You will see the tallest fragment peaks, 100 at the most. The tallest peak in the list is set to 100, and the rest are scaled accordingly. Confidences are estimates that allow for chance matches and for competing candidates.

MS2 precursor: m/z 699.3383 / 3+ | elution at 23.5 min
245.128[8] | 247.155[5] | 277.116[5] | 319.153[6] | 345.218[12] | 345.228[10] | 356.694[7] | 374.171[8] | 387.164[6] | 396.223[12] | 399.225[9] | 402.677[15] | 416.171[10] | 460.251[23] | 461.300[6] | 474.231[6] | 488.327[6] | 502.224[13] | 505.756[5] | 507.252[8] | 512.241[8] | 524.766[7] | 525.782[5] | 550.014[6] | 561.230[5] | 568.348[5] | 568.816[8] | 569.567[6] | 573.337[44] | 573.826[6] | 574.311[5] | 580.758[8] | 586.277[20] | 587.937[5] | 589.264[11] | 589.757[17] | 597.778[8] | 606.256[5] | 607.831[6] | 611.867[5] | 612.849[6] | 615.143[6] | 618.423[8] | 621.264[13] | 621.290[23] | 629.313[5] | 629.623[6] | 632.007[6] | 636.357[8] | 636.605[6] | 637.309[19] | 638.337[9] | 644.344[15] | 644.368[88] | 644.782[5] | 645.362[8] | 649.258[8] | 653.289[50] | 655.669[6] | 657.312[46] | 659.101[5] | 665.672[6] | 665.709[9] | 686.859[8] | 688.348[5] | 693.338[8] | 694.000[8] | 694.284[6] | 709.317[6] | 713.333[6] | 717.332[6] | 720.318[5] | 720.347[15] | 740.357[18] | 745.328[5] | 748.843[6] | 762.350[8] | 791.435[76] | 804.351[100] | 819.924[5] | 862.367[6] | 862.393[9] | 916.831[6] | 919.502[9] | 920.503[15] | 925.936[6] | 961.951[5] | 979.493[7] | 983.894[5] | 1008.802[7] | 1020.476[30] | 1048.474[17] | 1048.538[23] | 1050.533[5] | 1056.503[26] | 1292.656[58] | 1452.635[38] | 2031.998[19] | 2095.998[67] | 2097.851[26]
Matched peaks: 345.23 (y3) | 573.34 (y5) | 644.37 (y6) | 791.44 (y7) | 396.22 (y7++) | 919.50 (y8) | 460.25 (y8++) | 1048.54 (y9) | 524.77 (y9++) | 1292.66 (y11) | 720.35 (y12++) | 416.17 (b4) | 586.28 (b6) | 657.31 (b7) | 804.35 (b8) | 402.68 (b8++) | 1048.47 (b10) | 589.26 (b11++) | 653.29 (b12++) | 1452.64 (b13) | 762.35 (b14++) | 925.94 (b17++) | 688.35 (y12-CH4SO++) | 512.24 (b5-NH3) | 740.36 (b8-CH4SO) | 580.76 (b11-NH3++) | 644.78 (b12-NH3++) | 1020.48 (a10) | 693.34 (precursor-H2O+++) | 2096.00 (precursor) | 245.13 (int. PF) | 277.12 (int. FE) | 374.17 (int. PFE) | 399.23 (int. ADLV) | 502.22 (int. PFEQ)
Candidates, best first:
#1 DKGDLGAM(ox)PFEQFADLVAR, confident, 99%
Cleavages seen: 11 of 18
Observed mass: 2094.993 Da

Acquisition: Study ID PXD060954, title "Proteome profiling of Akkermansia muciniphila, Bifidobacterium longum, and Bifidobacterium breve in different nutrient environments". Source species: Akkermansia muciniphila ATCC BAA-835. Conditions of this sample: strain: ATCC BAA-835; treatment: monoculture; medium: BHI base medium; material: cell pellet; time: 24 h. The digestion used trypsin. Source instrument: timsTOF Pro.